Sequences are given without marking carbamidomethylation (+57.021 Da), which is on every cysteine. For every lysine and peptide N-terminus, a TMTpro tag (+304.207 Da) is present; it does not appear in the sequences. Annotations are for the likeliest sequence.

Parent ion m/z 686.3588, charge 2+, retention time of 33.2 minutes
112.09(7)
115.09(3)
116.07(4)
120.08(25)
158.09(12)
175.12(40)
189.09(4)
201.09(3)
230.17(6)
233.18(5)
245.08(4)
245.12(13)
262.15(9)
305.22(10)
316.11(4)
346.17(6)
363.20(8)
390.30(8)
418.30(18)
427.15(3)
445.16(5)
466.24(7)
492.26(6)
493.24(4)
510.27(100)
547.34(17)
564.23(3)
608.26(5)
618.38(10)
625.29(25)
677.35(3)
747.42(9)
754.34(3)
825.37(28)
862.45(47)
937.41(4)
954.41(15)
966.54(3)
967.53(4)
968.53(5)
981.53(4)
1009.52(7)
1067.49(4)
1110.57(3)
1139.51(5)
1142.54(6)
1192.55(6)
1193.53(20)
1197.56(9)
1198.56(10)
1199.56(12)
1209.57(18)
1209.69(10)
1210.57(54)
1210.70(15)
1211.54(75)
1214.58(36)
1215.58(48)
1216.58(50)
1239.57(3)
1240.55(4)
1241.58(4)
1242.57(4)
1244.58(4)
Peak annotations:
- 175.12: y1 +R
- 262.15: y2 +S
- 363.20: y3 +T
- 510.27: y4 +F
- 625.29: y5 +D
- 754.34: y6 +E
- 825.37: y7 +A
- 954.41: y8 +E
- 418.30: b1 +I
- 547.34: b2 +E
- 618.38: b3 +A
- 747.42: b4 +E
- 862.45: b5 +D
- 1009.52: b6 +F
- 1110.57: b7 +T
- 158.09: y1-NH3
- 245.12: y2-NH3
- 346.17: y3-NH3
- 492.26: y4-H2O
- 493.24: y4-NH3
- 608.26: y5-NH3
- 390.30: a1
- 677.35: prec-H2O++
- 189.09: internal TS
- 201.09: internal EA
- 245.08: internal ED
- 316.11: internal AED
- 445.16: internal EAED
- 112.09: imm(R-NH3)
- 120.08: imm(F)
- 305.22: whole tag
Candidates:
1) IEAEDFTSR | 0.99
Modifications: only the fixed ones
Formula: C53[13C]7H95N13[15N]2O21
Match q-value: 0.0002
Source protein: Transcription initiation factor TFIID subunit 4 (TAF4, O00268)
Position in protein: 632-640

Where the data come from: The biological source of the sample is Homo sapiens. Sample details: material: cells. Proteolysis: trypsin. Ions fragmented via HCD.